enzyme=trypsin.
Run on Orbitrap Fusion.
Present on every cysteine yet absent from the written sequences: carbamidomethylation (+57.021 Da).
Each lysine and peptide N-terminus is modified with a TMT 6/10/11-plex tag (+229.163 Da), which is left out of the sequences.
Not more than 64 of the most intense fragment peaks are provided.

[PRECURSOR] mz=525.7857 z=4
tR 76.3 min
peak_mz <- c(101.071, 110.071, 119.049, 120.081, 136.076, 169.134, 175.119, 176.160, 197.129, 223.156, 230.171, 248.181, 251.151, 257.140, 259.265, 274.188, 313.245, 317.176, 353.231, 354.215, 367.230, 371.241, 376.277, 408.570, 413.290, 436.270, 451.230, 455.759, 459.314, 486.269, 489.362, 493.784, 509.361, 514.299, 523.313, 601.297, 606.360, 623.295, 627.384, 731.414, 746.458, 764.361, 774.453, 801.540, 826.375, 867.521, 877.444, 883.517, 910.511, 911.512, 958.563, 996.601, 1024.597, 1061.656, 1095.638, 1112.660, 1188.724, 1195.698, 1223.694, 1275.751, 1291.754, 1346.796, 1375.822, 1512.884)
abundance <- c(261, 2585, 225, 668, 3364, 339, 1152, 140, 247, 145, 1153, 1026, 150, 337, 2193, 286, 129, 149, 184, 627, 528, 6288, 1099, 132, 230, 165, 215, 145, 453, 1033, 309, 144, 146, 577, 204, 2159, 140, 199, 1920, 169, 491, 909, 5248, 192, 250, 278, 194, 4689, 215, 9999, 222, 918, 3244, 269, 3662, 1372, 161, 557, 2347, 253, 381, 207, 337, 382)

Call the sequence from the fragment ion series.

Precursor m/z 525.7857 at 4+ works out to 2099.114 Da neutral mass.

From the C-terminus, the y series, with water plus one proton (19.018) as its origin:
y1 175.119: +156.101 = R
y2 274.188: +99.069 = V
y3 371.241: +97.053 = P
y4 486.269: +115.028 = D
y5 601.297: +115.028 = D
y6 764.361: +163.064 = Y
y7 877.444: +113.083 = L/I
What remains between the final y ion and the whole peptide (MH+)? 1222.68 = a gap of unknown composition

b series from the N-terminal end, starting value H+ (1.007):
b1 367.230: +366.223 = H with the terminal +229.16
b2 514.299: +147.069 = F
b3 627.384: +113.085 = L/I
b4 774.453: +147.069 = F
b5 911.512: +137.059 = H
b6 1024.597: +113.085 = L/I
b7 1095.638: +71.041 = A
b8 1223.694: +128.056 = Q

The peptide matched here is HFLFHIAQLYDDPVR; its mass is calculated as 2099.116 Da. Telling L from I takes more than these masses.

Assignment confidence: firm
Fragment ions: {"101.071": "imm Q", "110.071": "imm H", "120.081": "imm F", "136.076": "imm Y", "169.134": "int(PV-28)", "175.119": "y1", "197.129": "int(PV)", "223.156": "int(HI-28)", "230.171": "whole tag", "251.151": "int(HI)", "274.188": "y2", "353.231": "y3-18", "354.215": "y3-17", "367.230": "b1", "371.241": "y3", "408.570": "b8^3+", "486.269": "y4", "514.299": "b2", "601.297": "y5", "627.384": "b3", "746.458": "a4", "764.361": "y6", "774.453": "b4", "877.444": "y7", "883.517": "a5", "911.512": "b5", "996.601": "a6", "1024.597": "b6", "1095.638": "b7", "1195.698": "a8", "1223.694": "b8"}